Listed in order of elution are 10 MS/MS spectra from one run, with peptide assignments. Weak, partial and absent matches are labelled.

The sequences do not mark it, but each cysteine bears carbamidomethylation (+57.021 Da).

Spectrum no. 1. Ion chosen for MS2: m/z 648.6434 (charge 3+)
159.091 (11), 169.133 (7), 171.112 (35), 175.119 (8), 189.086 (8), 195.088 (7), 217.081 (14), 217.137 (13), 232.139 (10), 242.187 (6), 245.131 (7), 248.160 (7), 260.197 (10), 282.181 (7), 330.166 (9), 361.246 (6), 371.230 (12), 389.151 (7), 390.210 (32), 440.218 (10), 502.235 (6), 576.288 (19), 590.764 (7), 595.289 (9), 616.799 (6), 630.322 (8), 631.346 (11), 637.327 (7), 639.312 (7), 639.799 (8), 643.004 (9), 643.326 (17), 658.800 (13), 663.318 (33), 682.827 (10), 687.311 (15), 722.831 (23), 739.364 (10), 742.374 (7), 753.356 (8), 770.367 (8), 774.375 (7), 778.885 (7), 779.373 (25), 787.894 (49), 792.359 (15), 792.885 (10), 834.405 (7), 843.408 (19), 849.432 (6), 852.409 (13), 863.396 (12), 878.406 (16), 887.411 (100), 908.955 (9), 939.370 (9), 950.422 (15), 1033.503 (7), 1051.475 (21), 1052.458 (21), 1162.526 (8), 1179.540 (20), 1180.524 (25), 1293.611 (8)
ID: EKEHLQNQMKCLEEK [90%]
Peak labels: y12++ at 779.37, y9 at 1179.54, b7++ at 440.22, b12++ at 770.37, b5 at 637.33

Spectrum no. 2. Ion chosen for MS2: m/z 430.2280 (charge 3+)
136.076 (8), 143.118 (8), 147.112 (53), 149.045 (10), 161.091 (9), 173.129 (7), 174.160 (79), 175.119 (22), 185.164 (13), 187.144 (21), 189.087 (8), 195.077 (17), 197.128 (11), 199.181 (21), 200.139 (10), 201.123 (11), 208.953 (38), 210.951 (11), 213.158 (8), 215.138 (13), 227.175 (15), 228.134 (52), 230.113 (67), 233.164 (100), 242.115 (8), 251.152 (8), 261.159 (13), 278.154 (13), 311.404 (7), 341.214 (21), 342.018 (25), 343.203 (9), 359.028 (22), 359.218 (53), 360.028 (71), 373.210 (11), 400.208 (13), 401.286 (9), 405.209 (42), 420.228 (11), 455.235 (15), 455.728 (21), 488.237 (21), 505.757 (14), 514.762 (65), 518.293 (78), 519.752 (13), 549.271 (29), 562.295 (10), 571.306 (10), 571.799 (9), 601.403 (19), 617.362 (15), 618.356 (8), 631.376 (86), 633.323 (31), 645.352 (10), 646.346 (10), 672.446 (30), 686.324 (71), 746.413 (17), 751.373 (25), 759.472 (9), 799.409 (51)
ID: FLTQIHEAAMK [99%]
Peak labels: a2 at 233.16, y6 at 686.32, y9++ at 514.76, y1 at 147.11, y7 at 799.41, y5 at 549.27, y8-NH3++ at 455.73, y8-H2O++ at 455.24, y9-H2O++ at 505.76, b2 at 261.16, y2 at 278.15, y7++ at 400.21, y4 at 420.23, y10-H2O++ at 562.30, y10++ at 571.31
Probable co-eluting peptide: GGILITER (2+, m/z 429.75): y1 at 175.12, b3 at 228.13, y3 at 405.21, y4 at 518.29, y5 at 631.38

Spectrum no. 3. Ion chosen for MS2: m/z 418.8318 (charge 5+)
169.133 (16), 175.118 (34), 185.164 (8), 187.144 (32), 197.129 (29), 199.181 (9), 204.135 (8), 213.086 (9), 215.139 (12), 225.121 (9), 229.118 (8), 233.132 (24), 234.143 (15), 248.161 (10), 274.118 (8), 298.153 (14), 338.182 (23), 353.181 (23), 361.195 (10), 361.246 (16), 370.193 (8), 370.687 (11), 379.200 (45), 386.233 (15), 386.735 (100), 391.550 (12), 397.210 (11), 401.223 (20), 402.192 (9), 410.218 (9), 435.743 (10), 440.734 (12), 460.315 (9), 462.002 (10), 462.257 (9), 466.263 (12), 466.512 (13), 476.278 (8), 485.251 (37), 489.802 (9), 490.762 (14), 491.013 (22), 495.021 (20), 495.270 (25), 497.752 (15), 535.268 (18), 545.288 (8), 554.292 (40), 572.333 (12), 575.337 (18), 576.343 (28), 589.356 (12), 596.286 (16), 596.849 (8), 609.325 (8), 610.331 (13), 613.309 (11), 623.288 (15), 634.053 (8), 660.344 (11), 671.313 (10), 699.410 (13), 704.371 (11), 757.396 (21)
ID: LDSGKELHINIIPNKQDR [45%]; or LDSGKELHINLIPNKQDR [45%]
Peak labels (first sequence): y6++ at 379.20, b10++ at 554.29, y1 at 175.12, y6 at 757.40, b8++ at 440.73, y6-NH3++ at 370.69, y5 at 660.34, y7++ at 435.74, b2 at 229.12, y10-H2O++ at 596.85, b10-H2O++ at 545.29, y6-H2O++ at 370.19

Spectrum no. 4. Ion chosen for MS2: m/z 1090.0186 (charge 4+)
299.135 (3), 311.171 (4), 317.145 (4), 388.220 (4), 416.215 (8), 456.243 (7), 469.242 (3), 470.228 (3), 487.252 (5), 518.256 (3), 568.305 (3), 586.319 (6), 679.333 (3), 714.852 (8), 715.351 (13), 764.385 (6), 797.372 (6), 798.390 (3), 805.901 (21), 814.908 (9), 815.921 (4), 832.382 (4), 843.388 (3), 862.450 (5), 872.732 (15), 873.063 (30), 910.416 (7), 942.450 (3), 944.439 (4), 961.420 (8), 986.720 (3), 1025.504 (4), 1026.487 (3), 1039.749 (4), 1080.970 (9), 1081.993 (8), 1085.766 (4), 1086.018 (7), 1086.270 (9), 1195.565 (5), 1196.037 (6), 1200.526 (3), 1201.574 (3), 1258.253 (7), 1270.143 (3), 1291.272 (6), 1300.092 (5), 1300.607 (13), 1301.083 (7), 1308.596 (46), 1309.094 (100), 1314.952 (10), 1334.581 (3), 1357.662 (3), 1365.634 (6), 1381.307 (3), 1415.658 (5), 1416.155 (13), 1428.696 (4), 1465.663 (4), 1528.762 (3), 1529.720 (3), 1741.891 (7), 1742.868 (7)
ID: TTNVAVEENKDVGAVTIPETKPEDVKEECNVENAENGEAK [90%]
Peak labels: y23++ isotope at 1309.09, y23++ at 1308.60, y23+++ isotope at 873.06, b16-H2O++ at 805.90, y23+++ at 872.73, y25++ isotope at 1416.16, b7 at 715.35, b16++ at 814.91, parent-NH3++++ 2nd isotope at 1086.27, y19++ at 1080.97, b14++ at 714.85, b4 at 416.22, y9 at 961.42, PETK internal at 456.24, b17 at 1741.89, parent-NH3++++ isotope at 1086.02, y16++ at 910.42, y21+++ at 797.37, b15++ at 764.39, b6 at 586.32, b5 at 487.25, y23-NH3++ at 1300.09, b17-H2O++ at 862.45, y25++ at 1415.66, y8 at 832.38, b3 at 317.15, parent-NH3++++ at 1085.77, a4 at 388.22, b14 at 1428.70, b6-H2O at 568.31, b13++ at 679.33, b11 at 1201.57, b5-NH3 at 470.23, b3-H2O at 299.14, y12 at 1334.58, y5 at 518.26, b5-H2O at 469.24, b13 at 1357.66

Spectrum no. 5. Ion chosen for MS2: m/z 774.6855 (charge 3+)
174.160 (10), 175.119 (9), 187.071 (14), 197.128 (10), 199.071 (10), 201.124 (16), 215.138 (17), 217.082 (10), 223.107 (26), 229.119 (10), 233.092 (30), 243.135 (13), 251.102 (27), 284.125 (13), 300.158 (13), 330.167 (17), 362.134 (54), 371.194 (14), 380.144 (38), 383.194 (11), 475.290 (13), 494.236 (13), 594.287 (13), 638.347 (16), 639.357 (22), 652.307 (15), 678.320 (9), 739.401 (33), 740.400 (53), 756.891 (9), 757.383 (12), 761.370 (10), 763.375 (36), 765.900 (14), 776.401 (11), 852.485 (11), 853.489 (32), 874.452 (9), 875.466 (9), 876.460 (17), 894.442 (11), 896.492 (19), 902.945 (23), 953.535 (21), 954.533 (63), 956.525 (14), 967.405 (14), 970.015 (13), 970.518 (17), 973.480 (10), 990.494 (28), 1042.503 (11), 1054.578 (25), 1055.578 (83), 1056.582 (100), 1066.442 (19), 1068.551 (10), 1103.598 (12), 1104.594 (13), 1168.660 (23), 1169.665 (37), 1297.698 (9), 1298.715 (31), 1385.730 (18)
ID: GEMSNPGEVCSALNLCQSLQK [90%]
Peak labels: y6 at 763.38, y8 at 990.49, y7 at 876.46, b2 at 187.07, y4 at 475.29, y9 isotope at 1104.59, y9 at 1103.60, y8-NH3 at 973.48
Probable co-eluting peptide: YSELTTLTSQYIK (2+, m/z 773.90): b2 at 251.10, b3 at 380.14, y5 at 638.35, y6 at 739.40, y7 at 852.49, y8 at 953.54, y9 at 1054.58

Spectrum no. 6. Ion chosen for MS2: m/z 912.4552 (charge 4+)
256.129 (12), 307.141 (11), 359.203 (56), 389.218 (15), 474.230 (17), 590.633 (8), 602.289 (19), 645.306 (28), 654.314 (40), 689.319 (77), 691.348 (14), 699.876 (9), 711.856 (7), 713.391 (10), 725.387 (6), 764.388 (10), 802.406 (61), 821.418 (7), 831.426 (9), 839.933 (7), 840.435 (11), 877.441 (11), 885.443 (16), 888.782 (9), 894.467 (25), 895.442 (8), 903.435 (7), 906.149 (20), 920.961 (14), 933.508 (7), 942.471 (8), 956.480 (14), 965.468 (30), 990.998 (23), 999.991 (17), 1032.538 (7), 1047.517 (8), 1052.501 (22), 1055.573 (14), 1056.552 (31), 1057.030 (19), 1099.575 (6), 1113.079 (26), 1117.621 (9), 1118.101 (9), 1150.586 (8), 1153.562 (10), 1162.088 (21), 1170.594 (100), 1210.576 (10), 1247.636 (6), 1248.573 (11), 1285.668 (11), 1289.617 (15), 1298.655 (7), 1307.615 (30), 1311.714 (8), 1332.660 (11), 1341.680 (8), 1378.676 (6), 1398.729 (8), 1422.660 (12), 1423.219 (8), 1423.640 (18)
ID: KREDAITQQNTIQNEAASLLDPGTSYLSQDPSR [99%]
Peak labels: b21++ at 1170.59, y6 at 689.32, y7 at 802.41, y3 at 359.20, y12++ at 654.31, b19++ at 1056.55, y8 at 965.47, y12 at 1307.62, y12-H2O++ at 645.31, b20++ at 1113.08, b18-H2O++ at 991.00, y9 at 1052.50, b21-NH3++ at 1162.09, y5 at 602.29, y4 at 474.23, b18++ at 999.99, b15++ at 885.44, y12-H2O at 1289.62, b17++ at 956.48, b12-NH3++ at 691.35, b16++ at 920.96, y13 at 1422.66, PGT internal at 256.13, b11 at 1285.67, b25-H2O++ at 1332.66, y11 at 1210.58, y10 at 1153.56, b6 at 713.39, b12++ at 699.88, b25++ at 1341.68, y17-NH3++ at 895.44, b19-H2O++ at 1047.52, b15+++ at 590.63, b26++ at 1423.22, b12 at 1398.73, b23++ at 1247.64

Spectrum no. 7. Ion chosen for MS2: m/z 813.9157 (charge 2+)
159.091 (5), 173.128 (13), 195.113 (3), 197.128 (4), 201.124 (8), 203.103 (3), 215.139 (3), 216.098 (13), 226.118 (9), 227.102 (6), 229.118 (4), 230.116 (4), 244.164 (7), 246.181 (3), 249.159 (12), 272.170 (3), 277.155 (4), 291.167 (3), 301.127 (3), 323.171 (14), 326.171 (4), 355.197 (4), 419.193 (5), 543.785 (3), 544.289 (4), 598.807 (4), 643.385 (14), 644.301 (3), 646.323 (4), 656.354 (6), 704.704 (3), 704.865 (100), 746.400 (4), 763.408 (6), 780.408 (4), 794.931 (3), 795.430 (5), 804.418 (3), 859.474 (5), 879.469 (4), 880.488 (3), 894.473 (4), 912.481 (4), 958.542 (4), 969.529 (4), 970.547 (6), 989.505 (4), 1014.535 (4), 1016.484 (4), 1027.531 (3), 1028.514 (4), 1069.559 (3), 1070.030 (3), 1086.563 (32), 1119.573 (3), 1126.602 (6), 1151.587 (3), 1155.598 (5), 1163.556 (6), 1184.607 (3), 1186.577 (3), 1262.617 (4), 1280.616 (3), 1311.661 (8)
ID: FAPPQPPEPWSFVK [90%]
Peak labels: y12++ at 704.87, y9 at 1086.56, PPQ internal at 323.17, y11 at 1311.66, y6 at 763.41, immonium W at 159.09, PPQPPE internal at 646.32, y8 at 989.51, y10-H2O++ at 598.81, y9++ isotope at 544.29, y9++ at 543.79, y2 at 246.18

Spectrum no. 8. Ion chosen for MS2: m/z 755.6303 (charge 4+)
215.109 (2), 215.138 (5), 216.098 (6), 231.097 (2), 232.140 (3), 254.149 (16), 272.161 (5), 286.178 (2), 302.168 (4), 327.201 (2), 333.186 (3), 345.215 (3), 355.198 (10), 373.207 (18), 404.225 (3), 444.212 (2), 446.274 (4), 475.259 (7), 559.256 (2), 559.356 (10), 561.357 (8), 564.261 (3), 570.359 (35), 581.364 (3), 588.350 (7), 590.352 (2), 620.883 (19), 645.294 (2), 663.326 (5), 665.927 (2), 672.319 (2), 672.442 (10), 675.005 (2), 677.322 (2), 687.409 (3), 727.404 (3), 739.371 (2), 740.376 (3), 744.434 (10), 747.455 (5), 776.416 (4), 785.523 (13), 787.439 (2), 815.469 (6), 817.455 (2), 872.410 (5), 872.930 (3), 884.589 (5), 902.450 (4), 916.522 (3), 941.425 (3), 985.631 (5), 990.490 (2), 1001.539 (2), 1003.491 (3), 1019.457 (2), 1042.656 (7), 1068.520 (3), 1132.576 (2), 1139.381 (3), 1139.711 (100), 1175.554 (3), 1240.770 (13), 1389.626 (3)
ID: SQVEDLQATFSGIHSFQDLTAGVLAQTR [90%]
Peak labels: y7 at 744.43, y5 at 588.35, y4 at 475.26, b2 at 216.10, y8 at 815.47, y25+++ at 902.45, y6 at 687.41, y3 at 404.23, y7-NH3 at 727.40, y9 at 916.52, b4 at 444.21, b6 at 672.32

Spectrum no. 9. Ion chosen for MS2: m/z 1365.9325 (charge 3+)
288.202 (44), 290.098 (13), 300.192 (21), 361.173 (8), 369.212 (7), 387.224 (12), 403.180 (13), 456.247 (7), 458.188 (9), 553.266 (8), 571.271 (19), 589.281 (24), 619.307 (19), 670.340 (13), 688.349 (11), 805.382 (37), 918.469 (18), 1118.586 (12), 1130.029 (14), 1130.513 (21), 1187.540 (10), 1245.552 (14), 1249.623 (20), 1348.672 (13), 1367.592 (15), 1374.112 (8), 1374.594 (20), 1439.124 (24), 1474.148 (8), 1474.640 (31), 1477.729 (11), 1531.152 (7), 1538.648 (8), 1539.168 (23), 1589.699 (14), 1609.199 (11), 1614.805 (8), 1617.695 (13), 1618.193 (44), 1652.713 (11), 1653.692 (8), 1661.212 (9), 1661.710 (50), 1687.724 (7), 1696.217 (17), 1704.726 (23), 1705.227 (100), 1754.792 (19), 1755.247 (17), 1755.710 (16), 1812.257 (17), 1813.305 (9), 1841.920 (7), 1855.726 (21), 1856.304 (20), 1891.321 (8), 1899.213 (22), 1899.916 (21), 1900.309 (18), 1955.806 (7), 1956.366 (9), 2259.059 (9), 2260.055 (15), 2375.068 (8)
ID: SVLSSDVSSGTEAEEEDDGMNDLNHEVMSLIWSEDLR [99%]
Peak labels: y28++ isotope at 1618.19, y2 at 288.20, y6 at 805.38, b6 at 589.28, y30++ at 1704.73, b3 at 300.19, y10 at 1249.62, y5 at 619.31, b6-H2O at 571.27, y7 at 918.47, y30-NH3++ at 1696.22, y19 isotope at 2260.06, y19++ at 1130.03, b7-H2O at 670.34, SSD internal at 290.10, LSSD internal at 403.18, y28++ at 1617.70, y9 at 1118.59, b4 at 387.22, y12 at 1477.73, y29-NH3++ at 1652.71, b7 at 688.35, y28-NH3++ at 1609.20, y20++ at 1187.54, y19 at 2259.06, y29++ at 1661.21, y23++ at 1374.11, y13 at 1614.81, y25++ at 1474.15, y26++ at 1538.65, y15 at 1841.92, b4-H2O at 369.21, b5-H2O at 456.25

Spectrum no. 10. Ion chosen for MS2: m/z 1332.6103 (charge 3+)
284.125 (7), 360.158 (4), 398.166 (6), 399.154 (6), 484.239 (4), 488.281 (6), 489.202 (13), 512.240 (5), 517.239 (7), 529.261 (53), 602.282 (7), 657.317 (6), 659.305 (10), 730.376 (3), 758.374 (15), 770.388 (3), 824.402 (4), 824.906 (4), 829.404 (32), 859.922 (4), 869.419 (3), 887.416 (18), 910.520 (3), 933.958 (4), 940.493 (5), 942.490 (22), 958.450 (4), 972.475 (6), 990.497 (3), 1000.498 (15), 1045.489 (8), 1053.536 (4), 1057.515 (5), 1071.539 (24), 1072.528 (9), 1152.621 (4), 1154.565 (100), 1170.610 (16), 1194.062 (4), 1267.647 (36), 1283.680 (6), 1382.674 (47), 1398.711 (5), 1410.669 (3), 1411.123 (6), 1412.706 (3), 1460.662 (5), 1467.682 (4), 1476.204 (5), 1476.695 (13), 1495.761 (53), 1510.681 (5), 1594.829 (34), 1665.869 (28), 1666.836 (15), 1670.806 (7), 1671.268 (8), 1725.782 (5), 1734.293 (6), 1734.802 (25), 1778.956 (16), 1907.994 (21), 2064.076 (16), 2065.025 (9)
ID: KEPEERPTFEYLQAFLEDYFTSTEPQYQPGENL [60%]
Peak labels: y5 at 529.26, y9 at 1045.49, y6 at 657.32, b28++ at 1734.29, y5-NH3 at 512.24, b28-NH3++ at 1725.78, b14++ at 859.92, b13++ isotope at 824.91, b24-NH3++ at 1467.68, b4 at 484.24, b13++ at 824.40
Probable co-eluting peptide: MVEEIGVELAVLDLPDLPEDELAR (2+, m/z 1333.18): b3 at 360.16, y4 at 488.28, b4 at 489.20, b5 at 602.28, b6 at 659.31, b7 at 758.37, y7 at 829.40, b8 at 887.42, y8 at 942.49, b9 at 1000.50, y9 at 1057.52, b10 at 1071.54, y10 at 1154.57, b11 at 1170.61, y11 at 1267.65, y12 at 1382.67, b13 at 1398.71, y13 at 1495.76, y14 at 1594.83, y15 at 1665.87, y16 at 1778.96, y17 at 1907.99, y19 at 2064.08

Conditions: The sample was taken from Cricetulus griseus. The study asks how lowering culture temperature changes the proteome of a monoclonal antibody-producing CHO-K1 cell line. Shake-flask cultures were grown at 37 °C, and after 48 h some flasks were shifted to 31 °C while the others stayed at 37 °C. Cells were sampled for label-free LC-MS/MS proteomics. The sample: strain: CHO-K1 (monoclonal antibody producing); material: cells; medium: SFM-II; treatment: 37 °C (no shift). Proteins were proteolysed with trypsin. The fragmentation method was HCD, and the measurements were made on Orbitrap Eclipse.